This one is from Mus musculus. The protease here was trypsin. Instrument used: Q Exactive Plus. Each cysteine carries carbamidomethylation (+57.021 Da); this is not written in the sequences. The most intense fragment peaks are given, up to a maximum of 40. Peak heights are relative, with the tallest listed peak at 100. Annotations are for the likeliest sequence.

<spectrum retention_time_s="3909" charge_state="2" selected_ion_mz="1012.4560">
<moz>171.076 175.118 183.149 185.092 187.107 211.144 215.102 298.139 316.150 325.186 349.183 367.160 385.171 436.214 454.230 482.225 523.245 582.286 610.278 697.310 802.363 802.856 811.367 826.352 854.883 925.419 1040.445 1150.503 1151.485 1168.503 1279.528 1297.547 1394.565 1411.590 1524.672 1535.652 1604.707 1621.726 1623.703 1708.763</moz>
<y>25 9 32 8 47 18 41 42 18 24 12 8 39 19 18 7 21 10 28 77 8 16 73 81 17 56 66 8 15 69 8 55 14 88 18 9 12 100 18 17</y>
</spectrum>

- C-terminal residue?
  R (arginine).

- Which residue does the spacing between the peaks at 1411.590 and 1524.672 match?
  It works out to 113.082, which fits leucine or isoleucine (L/I) (residue mass 113.084).

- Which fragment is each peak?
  [(175.118, "y1 +R"), (349.183, "y3 +SS"), (436.214, "y4 +S"), (523.245, "y5 +S"), (610.278, "y6 +S"), (697.310, "y7 +S"), (826.352, "y8 +E"), (925.419, "y9 +V"), (1040.445, "y10 +D"), (1168.503, "y11 +Q"), (1297.547, "y12 +E"), (1411.590, "y13 +N"), (1524.672, "y14 +I"), (1621.726, "y15 +P"), (811.367, "y15 2+"), (1708.763, "y16 +S"), (854.883, "y16 2+"), (215.102, "b2 +DV"), (316.150, "b3 +T"), (1150.503, "y11-H2O"), (1151.485, "y11-NH3"), (1279.528, "y12-H2O"), (1394.565, "y13-NH3"), (1604.707, "y15-NH3"), (802.363, "y15-H2O 2+"), (802.856, "y15-NH3 2+"), (298.139, "b3-H2O"), (385.171, "b4-H2O"), (482.225, "b5-H2O"), (187.107, "a2"), (183.149, "internal-PI-CO"), (185.092, "internal-SP"), (211.144, "internal-PI"), (325.186, "internal-PIN"), (454.230, "internal-PINE"), (582.286, "internal-PINEQ")]

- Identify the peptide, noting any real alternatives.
  DVTSPINEQDVESSSSSSR, secure

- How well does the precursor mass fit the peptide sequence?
  Taking 1012.4562 as the calculated m/z, the error equals -0.2 ppm.

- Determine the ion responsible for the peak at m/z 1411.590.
  The identity of the m/z 1411.590 peak is y13: the last 13 residues (NEQDVESSSSSSR), charge 1+.

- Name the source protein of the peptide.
  Ankyrin repeat and SAM domain-containing protein 3 (Anks3, Q9CZK6), residues 316 to 334.

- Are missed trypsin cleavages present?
  No missed sites.